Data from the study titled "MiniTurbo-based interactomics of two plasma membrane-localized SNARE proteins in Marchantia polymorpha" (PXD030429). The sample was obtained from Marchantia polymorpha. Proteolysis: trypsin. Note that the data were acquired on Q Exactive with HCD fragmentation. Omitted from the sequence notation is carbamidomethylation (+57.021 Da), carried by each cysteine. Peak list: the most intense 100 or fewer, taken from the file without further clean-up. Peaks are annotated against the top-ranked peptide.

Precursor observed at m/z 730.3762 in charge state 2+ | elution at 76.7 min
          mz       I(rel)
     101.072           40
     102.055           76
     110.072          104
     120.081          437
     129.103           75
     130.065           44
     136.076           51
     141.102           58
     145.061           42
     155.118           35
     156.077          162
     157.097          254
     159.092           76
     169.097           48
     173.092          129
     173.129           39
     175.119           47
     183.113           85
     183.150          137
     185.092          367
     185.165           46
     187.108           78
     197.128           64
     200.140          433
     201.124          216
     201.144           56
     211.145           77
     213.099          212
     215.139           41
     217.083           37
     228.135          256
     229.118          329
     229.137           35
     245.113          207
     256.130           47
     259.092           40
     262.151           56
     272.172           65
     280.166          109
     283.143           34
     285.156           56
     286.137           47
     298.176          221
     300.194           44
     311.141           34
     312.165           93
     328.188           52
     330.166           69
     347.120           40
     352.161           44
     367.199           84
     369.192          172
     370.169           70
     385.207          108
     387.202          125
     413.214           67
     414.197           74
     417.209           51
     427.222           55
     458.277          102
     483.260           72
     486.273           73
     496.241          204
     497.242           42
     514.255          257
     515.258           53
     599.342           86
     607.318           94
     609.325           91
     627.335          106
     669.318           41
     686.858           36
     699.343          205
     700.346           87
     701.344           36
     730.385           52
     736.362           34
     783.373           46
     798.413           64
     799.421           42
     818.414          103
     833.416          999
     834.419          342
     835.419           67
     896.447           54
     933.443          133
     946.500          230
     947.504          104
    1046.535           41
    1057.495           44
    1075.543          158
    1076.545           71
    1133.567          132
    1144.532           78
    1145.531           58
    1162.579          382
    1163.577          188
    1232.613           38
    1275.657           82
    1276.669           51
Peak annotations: 833.416 is y7 | 120.081 is imm F | 1162.579 is y10 | 185.092 is b2 | 834.419 is y7 M+1 | 514.255 is b5 | 157.097 is a2 | 946.500 is y8 | 298.176 is b3 | 201.124 is int. IS | 496.241 is b5-H2O | 1163.577 is y10 M+1 | 1075.543 is y9 | 183.150 is int. PI-CO | 280.166 is b3-H2O | 385.207 is b4 | 627.335 is b6 | 947.504 is y8 M+1 | 607.318 is y5 | 609.325 is b6-H2O | 599.342 is a6 | 183.113 is int. IS-H2O | 367.199 is b4-H2O | 1275.657 is y11 | 211.145 is int. PI | 102.055 is imm E | 1076.545 is y9 M+1 | 330.166 is int. ISE | 835.419 is y7 M+2 | 272.172 is y2 | 427.222 is int. PISE | 515.258 is b5 M+1 | 1276.669 is y11 M+1 | 417.209 is y7 2+ | 175.119 is y1 | 497.242 is b5-H2O M+1 | 173.129 is int. IS-CO | 217.083 is int. SE | 686.858 is y12 2+ | 736.362 is y6
Putative peptide: SPISELPESFTPR
Reliability: high, 99%
Modifications: none
Formula: C65H102N16O22
Theoretical neutral mass: 1458.7355 Da
Bonds covered: 10 of 12
Order taken from the database: S9-T11